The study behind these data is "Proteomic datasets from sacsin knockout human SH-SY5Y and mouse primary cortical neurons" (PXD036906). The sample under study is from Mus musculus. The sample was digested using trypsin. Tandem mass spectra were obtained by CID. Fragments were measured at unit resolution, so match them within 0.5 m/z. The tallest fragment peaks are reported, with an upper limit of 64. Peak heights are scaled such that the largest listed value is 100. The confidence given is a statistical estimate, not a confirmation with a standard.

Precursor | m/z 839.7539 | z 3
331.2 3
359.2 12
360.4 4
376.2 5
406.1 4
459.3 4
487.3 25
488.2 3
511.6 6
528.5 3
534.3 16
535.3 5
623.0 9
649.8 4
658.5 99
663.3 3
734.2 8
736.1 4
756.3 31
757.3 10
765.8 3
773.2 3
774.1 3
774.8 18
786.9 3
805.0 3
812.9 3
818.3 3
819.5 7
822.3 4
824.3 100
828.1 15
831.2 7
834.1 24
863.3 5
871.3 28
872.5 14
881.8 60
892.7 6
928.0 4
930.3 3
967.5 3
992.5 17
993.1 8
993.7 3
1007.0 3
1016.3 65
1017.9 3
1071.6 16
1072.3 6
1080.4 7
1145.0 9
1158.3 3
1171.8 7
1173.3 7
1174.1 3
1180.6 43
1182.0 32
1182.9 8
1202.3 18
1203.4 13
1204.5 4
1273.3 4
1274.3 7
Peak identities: 376.2 -> y1 | 534.3 -> y3 | 663.3 -> y4 | 734.2 -> y5 | 863.3 -> y6 | 623.0 -> y9++ | 658.5 -> y10++ | 824.3 -> y13++ | 881.8 -> y14++ | 967.5 -> y16++ | 1016.3 -> y17++ | 359.2 -> b1 | 487.3 -> b2 | 756.3 -> b5 | 871.3 -> b6 | 1202.3 -> b9 | 828.1 -> b13++ | 928.0 -> b15++ | 992.5 -> b16++ | 1071.6 -> b18++ | 331.2 -> a1 | 834.1 -> prec-H2O+++ | 360.4 -> b1 iso1 | 488.2 -> b2 iso1 | 535.3 -> y3 iso1 | 757.3 -> b5 iso1 | 872.5 -> b6 iso1 | 1203.4 -> b9 iso1
Peptide call: [TMT6plex]-EQPGDDTTEAPQREAEGTK[TMT6plex] [99%]
Modified residues: a TMT 6/10/11-plex tag on the N-terminus and a TMT 6/10/11-plex tag on K19; Chemical formula: C98[13C]8H171N27[15N]2O41; Precursor mass error: +0.1 ppm; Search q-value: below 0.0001